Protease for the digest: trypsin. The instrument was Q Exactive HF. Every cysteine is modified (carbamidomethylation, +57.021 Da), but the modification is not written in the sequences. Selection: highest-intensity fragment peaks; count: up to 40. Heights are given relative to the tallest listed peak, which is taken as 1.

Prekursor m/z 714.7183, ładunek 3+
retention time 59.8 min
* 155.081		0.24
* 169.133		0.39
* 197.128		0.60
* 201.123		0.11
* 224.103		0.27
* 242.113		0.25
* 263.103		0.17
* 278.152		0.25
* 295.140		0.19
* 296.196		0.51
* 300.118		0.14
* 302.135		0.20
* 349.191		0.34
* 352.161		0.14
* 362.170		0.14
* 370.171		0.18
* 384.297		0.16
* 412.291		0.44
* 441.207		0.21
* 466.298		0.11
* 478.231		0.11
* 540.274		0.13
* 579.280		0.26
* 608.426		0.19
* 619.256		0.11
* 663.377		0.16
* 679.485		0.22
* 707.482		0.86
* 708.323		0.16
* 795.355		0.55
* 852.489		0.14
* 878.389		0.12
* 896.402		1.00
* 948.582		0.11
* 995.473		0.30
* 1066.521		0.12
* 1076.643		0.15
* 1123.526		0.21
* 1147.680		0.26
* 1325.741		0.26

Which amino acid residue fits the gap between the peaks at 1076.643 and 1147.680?
The step is 71.037; alanine (A) has residue mass 71.037 and matches it.

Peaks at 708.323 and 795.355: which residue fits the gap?
Delta = 87.032; match: serine (S) (residue mass 87.032).

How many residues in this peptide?
22 residues.

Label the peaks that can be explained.
896.402 is y8 | 707.482 is b7 | 197.128 is int(PV) | 795.355 is y7 | 296.196 is b6-NH3²⁺ | 412.291 is b4 | 169.133 is int(PV-CO) | 349.191 is y3 | 995.473 is y9 | 224.103 is int(PGS-H2O) | 1147.680 is b13 | 579.280 is y5 | 278.152 is y2 | 242.113 is int(PGS) | 155.081 is int(PG) | 679.485 is a7 | 1123.526 is y11 | 441.207 is int(PGSAGA) | 302.135 is int(TEA) | 370.171 is int(PGSAG) | 384.297 is a4 | 708.323 is y6 | 1076.643 is b12 | 878.389 is y8-H2O | 478.231 is y4 | 948.582 is b10 | 201.123 is int(VT)

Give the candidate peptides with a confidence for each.
KLGIPVVPGSAGAVTSETEAMK - 99%

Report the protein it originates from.
Biotin carboxylase (SAMN04488557_2432, A0A1I7NJH5, Hyphomicrobium facile), residues 125 to 146.

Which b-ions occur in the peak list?
b4, b7, b10, b12 and b13.

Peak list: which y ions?
y2, y3, y4, y5, y6, y7, y8, y9 and y11.